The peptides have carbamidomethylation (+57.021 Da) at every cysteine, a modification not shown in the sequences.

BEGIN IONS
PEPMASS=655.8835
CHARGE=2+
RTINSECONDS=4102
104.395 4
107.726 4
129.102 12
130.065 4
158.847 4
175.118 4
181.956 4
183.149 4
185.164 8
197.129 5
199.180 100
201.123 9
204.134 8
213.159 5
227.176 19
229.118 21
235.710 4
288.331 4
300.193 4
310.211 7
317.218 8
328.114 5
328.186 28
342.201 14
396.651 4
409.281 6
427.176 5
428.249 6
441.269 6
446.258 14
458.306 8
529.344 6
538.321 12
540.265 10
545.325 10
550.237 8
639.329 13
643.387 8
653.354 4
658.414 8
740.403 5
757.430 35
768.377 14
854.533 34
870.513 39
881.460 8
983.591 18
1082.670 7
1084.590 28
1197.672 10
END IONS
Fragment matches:
204.134	y(2)
317.218	y(3)
446.258	y(4)
545.325	y(5)
658.414	y(6)
854.533	y(8)
1084.590	y(10)
1197.672	y(11)
227.176	b(2)
342.201	b(3)
653.354	b(6)
129.102	y(1)-H2O
300.193	y(3)-NH3
428.249	y(4)-H2O
199.180	a(2)
185.164	VL-CO internal
197.129	PV internal
201.123	ID-CO internal
213.159	VL internal
229.118	ID internal
310.211	PVL internal
328.114	DDP internal
409.281	PVLV internal
441.269	VLVE internal
538.321	PVLVE internal
Possible sequences:
* LIDDPVLVEIGK, 0.99
PTMs: none | Calculated mass: 1309.7493 Da | Mass error: +2.4 ppm | Matched intensity: 59% | Protein: D-xylose reductase [NAD(P)H] (ASPBRDRAFT_174976, A0A1L9UR43) | Species: Aspergillus brasiliensis | Measured neutral mass: 1309.752 Da | Order taken from the database: P5-V6, G11-K12

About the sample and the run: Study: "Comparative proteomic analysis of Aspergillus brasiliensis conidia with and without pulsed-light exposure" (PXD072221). The material is from Aspergillus brasiliensis CBS 101740. Sample conditions: strain: CBS 101740; material: conidia; treatment: pulsed light; dose: 1.24 J/cm2. The sample was digested using trypsin. Instrument: Q Exactive HF.